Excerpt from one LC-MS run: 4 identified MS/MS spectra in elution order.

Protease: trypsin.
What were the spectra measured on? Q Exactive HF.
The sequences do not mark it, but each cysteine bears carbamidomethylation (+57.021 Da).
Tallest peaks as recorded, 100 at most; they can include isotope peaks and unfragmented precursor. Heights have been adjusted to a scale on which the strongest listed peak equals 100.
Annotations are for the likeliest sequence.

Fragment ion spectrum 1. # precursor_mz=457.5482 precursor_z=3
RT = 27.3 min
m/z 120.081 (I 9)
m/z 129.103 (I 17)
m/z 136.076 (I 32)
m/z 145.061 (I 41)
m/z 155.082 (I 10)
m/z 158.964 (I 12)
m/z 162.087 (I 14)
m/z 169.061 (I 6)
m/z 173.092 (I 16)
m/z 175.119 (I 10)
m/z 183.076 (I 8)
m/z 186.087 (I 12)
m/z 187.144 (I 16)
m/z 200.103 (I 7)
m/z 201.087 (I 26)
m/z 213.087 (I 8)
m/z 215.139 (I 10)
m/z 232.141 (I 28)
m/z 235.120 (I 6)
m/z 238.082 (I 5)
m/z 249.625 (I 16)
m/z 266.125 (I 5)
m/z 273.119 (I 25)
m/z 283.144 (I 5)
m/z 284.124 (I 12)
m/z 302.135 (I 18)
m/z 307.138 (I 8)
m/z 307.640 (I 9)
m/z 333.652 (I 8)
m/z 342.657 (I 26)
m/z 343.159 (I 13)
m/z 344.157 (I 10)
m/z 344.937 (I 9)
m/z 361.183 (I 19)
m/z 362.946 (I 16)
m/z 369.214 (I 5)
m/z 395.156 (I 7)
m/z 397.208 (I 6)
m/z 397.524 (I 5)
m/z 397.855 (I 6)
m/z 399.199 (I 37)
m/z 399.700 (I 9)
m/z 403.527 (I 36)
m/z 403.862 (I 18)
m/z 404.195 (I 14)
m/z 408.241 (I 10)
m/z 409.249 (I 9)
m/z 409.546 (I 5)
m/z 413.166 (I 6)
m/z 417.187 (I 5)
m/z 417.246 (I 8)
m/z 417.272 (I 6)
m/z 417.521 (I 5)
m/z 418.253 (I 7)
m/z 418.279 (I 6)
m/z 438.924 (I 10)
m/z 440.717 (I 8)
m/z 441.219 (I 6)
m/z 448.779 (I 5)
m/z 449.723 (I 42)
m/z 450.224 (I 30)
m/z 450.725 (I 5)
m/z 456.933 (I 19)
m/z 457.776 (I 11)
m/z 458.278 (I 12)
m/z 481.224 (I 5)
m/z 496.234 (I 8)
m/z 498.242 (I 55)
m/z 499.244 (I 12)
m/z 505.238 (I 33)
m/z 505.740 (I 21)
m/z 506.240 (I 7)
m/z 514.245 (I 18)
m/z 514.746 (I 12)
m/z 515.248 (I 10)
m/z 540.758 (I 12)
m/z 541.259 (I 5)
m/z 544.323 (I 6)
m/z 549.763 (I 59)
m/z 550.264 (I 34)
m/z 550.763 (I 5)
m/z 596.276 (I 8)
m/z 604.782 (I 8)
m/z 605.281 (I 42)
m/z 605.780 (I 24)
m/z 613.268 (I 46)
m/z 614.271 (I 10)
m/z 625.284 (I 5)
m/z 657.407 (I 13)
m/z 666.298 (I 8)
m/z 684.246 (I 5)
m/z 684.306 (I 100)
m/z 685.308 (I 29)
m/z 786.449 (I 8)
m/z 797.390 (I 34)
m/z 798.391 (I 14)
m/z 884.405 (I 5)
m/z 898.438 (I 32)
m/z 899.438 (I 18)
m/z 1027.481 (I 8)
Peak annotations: 175.12 [y1]; 232.14 [y2]; 361.18 [y3]; 498.24 [y4]; 249.63 [y4^2]; 613.27 [y5]; 307.14 [y5^2]; 684.31 [y6]; 342.66 [y6^2]; 797.39 [y7]; 399.20 [y7^2]; 898.44 [y8]; 449.72 [y8^2]; 1027.48 [y9]; 514.25 [y9^2]; 549.76 [y10^2]; 145.06 [b2]; 273.12 [b3]; 344.16 [b4]; 666.30 [y6-H2O]; 333.65 [y6-H2O^2]; 440.72 [y8-H2O^2]; 505.24 [y9-H2O^2]; 540.76 [y10-H2O^2]; 604.78 [y11-H2O^2]; 605.28 [y11-NH3^2]; 173.09 [int AE-CO]; 183.08 [int AE-H2O]; 186.09 [int GQ]; 187.14 [int TL-CO]; 200.10 [int QA]; 201.09 [int AE]; 215.14 [int TL]; 284.12 [int AET-H2O]; 302.14 [int AET]; 343.16 [y6^2 M+1]; 399.70 [y7^2 M+1]; 441.22 [y8-H2O^2 M+1]; 450.22 [y8^2 M+1]; 450.73 [y8^2 M+2]; 499.24 [y4 M+1]; 505.74 [y9-H2O^2 M+1]; 506.24 [y9-H2O^2 M+2]; 514.75 [y9^2 M+1]; 515.25 [y9^2 M+2]; 541.26 [y10-H2O^2 M+1]; 550.26 [y10^2 M+1]; 550.76 [y10^2 M+2]; 605.78 [y11-NH3^2 M+1]; 614.27 [y5 M+1]; 685.31 [y6 M+1]; 798.39 [y7 M+1]; 899.44 [y8 M+1]
Proposed peptide: SGQAETLADHEGR - very strong, 99%
Error: +0.4 ppm
Intensity explained: 72%
Cleavages seen: 11 of 12

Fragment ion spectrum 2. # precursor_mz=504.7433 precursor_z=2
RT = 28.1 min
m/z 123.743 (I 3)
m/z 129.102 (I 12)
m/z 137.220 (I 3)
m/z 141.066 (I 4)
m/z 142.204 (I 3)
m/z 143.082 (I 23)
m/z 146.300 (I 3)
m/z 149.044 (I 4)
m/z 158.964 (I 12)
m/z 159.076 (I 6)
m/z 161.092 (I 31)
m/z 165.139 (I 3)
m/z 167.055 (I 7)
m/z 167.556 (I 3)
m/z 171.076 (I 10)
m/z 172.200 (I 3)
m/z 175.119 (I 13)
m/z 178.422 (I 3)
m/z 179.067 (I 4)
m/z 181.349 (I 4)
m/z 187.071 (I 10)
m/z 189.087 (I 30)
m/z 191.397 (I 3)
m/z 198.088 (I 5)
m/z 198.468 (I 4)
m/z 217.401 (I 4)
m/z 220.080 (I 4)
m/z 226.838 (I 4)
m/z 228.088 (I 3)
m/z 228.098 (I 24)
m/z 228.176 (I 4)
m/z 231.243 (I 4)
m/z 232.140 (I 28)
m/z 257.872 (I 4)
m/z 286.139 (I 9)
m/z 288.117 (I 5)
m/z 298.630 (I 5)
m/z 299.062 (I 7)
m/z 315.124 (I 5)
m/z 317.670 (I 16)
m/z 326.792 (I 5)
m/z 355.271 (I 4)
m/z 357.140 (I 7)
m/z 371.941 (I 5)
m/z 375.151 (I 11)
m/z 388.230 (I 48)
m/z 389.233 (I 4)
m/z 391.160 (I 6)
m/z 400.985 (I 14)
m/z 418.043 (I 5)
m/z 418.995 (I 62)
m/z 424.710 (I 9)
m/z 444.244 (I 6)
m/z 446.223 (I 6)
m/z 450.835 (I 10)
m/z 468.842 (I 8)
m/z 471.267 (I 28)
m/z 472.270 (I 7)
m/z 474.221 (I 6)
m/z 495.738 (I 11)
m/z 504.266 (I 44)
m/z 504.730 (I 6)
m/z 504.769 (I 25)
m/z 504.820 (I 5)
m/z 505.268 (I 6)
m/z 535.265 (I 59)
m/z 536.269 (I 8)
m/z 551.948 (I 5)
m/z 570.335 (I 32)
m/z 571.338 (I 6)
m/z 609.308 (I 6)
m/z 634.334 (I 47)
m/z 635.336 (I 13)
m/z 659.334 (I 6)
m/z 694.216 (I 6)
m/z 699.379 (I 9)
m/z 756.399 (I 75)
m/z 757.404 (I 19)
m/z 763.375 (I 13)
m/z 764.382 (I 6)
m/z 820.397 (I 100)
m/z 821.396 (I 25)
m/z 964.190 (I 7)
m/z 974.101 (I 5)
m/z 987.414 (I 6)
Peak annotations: 175.12 [y1]; 232.14 [y2]; 388.23 [y4]; 535.27 [y5]; 634.33 [y6]; 317.67 [y6^2]; 763.38 [y7]; 820.40 [y8]; 189.09 [b2]; 375.15 [b4]; 474.22 [b5]; 471.27 [y5-CH4SO]; 570.34 [y6-CH4SO]; 699.38 [y7-CH4SO]; 756.40 [y8-CH4SO]; 171.08 [b2-H2O]; 228.10 [b3-H2O]; 357.14 [b4-H2O]; 161.09 [a2]; 446.22 [a5]; 495.74 [p-H2O^2]; 141.07 [int TG-H2O]; 159.08 [int TG]; 187.07 [int GE]; 286.14 [int GEV]; 288.12 [int TGE]; 389.23 [y4 M+1]; 472.27 [y5-CH4SO M+1]; 536.27 [y5 M+1]; 571.34 [y6-CH4SO M+1]; 635.34 [y6 M+1]; 757.40 [y8-CH4SO M+1]; 764.38 [y7 M+1]; 821.40 [y8 M+1]
Proposed peptide: STGEVM[Oxidation]GVGR - very strong, 99%
Error: +1.4 ppm
Intensity explained: 64%
Cleavages seen: 7 of 9

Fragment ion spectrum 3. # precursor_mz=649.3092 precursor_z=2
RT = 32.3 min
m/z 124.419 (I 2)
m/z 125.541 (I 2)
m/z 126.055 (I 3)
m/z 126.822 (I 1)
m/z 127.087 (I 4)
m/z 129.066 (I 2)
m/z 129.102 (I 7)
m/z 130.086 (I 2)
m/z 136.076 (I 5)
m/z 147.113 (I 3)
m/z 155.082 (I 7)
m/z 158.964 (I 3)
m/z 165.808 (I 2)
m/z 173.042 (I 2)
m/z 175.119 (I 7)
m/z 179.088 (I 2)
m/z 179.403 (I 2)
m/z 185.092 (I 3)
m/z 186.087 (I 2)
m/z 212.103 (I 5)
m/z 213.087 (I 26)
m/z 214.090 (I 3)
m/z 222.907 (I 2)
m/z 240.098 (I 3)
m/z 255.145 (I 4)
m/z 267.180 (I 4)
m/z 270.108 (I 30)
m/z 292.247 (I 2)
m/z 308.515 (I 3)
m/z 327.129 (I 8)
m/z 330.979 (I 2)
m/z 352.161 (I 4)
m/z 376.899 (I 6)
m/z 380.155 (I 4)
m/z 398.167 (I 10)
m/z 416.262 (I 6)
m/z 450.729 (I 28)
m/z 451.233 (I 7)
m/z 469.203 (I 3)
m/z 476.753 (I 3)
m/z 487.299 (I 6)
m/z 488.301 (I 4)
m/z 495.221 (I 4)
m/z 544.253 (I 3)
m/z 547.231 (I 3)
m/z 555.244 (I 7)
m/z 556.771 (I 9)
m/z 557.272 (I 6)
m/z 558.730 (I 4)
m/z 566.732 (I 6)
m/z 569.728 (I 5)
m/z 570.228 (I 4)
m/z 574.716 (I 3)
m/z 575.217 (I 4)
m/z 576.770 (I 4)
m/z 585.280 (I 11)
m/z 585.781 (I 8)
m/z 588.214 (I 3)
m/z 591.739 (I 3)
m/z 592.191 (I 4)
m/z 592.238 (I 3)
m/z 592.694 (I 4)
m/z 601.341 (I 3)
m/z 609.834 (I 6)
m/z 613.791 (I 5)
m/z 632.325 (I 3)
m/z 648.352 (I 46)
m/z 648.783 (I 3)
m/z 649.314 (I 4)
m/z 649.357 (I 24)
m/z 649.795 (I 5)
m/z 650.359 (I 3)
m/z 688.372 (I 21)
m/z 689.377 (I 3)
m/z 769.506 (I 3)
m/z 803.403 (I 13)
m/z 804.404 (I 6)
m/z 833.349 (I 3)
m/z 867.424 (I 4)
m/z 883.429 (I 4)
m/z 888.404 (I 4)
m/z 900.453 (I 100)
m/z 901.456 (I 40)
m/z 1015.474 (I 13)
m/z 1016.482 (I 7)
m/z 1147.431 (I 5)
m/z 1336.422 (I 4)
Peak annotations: 175.12 [y1]; 416.26 [y3]; 487.30 [y4]; 601.34 [y5]; 688.37 [y6]; 803.40 [y7]; 900.45 [y8]; 450.73 [y8^2]; 1015.47 [y9]; 556.77 [y10^2]; 585.28 [y11^2]; 613.79 [y12^2]; 129.07 [b2]; 186.09 [b3]; 398.17 [b5]; 495.22 [b6]; 883.43 [y8-NH3]; 576.77 [y11-NH3^2]; 380.16 [b5-H2O]; 592.24 [b7-H2O]; 649.31 [p^2]; 127.09 [int GP-CO]; 155.08 [int GP]; 185.09 [int PD-CO]; 212.10 [int GGP]; 213.09 [int PD]; 270.11 [int GPD]; 327.13 [int GGPD]; 214.09 [int PD M+1]; 451.23 [y8^2 M+1]; 488.30 [y4 M+1]; 557.27 [y10^2 M+1]; 585.78 [y11^2 M+1]; 689.38 [y6 M+1]; 804.40 [y7 M+1]; 901.46 [y8 M+1]; 1016.48 [y9 M+1]
Proposed peptide: AGGPDPDSNAQLR - very strong, 99%
Error: -1.5 ppm
Intensity explained: 64%
Cleavages seen: 11 of 12

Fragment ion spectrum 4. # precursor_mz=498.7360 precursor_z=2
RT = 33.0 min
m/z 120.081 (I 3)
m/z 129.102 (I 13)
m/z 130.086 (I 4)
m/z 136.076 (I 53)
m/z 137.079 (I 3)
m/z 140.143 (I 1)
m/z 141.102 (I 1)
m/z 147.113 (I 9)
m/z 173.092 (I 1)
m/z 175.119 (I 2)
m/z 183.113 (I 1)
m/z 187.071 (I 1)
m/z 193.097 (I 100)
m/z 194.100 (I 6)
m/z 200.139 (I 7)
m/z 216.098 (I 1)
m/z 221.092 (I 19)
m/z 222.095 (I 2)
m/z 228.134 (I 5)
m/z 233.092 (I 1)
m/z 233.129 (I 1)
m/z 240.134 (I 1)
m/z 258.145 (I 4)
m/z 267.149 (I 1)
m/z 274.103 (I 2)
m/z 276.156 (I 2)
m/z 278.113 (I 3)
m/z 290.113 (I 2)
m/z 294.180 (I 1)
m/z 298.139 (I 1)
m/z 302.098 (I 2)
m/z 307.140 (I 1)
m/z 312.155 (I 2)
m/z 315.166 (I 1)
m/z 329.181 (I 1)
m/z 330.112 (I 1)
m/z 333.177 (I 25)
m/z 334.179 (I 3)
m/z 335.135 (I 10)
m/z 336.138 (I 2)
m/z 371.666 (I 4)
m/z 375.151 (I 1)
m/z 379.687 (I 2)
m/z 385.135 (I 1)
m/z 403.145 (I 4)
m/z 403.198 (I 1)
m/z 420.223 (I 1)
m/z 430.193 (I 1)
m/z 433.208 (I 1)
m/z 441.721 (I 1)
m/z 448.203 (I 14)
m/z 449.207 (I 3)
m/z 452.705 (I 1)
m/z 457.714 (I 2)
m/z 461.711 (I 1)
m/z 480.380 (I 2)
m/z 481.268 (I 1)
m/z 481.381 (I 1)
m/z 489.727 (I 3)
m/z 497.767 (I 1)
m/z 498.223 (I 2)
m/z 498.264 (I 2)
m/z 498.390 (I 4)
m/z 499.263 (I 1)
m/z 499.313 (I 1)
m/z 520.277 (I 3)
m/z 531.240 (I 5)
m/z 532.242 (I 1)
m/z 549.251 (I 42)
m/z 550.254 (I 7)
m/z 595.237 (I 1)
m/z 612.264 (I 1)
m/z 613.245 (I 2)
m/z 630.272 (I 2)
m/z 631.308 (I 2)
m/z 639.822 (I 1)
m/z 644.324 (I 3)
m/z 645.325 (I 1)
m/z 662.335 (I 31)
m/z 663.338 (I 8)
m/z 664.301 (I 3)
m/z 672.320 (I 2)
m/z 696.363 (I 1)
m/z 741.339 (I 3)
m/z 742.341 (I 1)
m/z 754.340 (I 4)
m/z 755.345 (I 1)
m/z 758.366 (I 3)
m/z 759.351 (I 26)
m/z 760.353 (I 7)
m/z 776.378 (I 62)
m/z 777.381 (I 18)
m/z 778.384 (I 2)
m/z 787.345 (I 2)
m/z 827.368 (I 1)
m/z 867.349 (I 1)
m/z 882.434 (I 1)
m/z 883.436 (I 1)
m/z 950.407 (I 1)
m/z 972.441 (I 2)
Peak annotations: 147.11 [y1]; 276.16 [y2]; 333.18 [y3]; 448.20 [y4]; 549.25 [y5]; 662.34 [y6]; 776.38 [y7]; 221.09 [b2]; 335.14 [b3]; 129.10 [y1-H2O]; 130.09 [y1-NH3]; 258.15 [y2-H2O]; 315.17 [y3-H2O]; 430.19 [y4-H2O]; 531.24 [y5-H2O]; 644.32 [y6-H2O]; 758.37 [y7-H2O]; 759.35 [y7-NH3]; 379.69 [y7-H2O^2]; 461.71 [y8-NH3^2]; 193.10 [a2]; 307.14 [a3]; 489.73 [p-H2O^2]; 187.07 [int GE]; 200.14 [int NL-CO]; 228.13 [int NL]; 274.10 [int TDG]; 278.11 [int YN]; 302.10 [int DGE]; 329.18 [int NLT]; 403.15 [int TDGE]; 136.08 [Imm-Y]; 137.08 [Imm-Y M+1]; 194.10 [a2 M+1]; 222.10 [b2 M+1]; 334.18 [y3 M+1]; 336.14 [b3 M+1]; 449.21 [y4 M+1]; 532.24 [y5-H2O M+1]; 550.25 [y5 M+1]; 645.33 [y6-H2O M+1]; 663.34 [y6 M+1]; 760.35 [y7-NH3 M+1]; 777.38 [y7 M+1]; 778.38 [y7 M+2]
Proposed peptide: GYNLTDGEK - very strong, 99%
Error: +1.5 ppm
Intensity explained: 86%
Cleavages seen: 7 of 8